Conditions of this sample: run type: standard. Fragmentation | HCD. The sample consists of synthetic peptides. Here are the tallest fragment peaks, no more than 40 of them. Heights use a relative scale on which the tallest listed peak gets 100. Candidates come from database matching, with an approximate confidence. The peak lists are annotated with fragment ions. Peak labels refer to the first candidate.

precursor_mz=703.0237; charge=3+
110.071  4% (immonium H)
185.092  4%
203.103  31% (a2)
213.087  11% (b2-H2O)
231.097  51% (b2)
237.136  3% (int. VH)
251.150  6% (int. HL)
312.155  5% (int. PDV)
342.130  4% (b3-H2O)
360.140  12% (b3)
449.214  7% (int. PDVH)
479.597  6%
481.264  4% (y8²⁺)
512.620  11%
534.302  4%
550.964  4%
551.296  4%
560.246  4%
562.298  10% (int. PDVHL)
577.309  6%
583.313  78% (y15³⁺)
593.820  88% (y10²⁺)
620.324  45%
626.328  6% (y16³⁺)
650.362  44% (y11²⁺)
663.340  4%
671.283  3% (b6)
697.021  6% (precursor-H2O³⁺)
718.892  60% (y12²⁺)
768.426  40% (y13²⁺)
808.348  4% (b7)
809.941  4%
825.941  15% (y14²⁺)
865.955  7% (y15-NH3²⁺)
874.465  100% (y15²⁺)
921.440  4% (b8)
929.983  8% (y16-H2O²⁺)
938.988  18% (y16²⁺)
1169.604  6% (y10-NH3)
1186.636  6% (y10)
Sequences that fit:
* TEEPDVHLPQPYAVARRE | 90%
Calculated mass: 2106.0494 Da
Precursor error: -0.1 ppm
Matched intensity: 87%
Backbone bonds with an ion: 8 of 17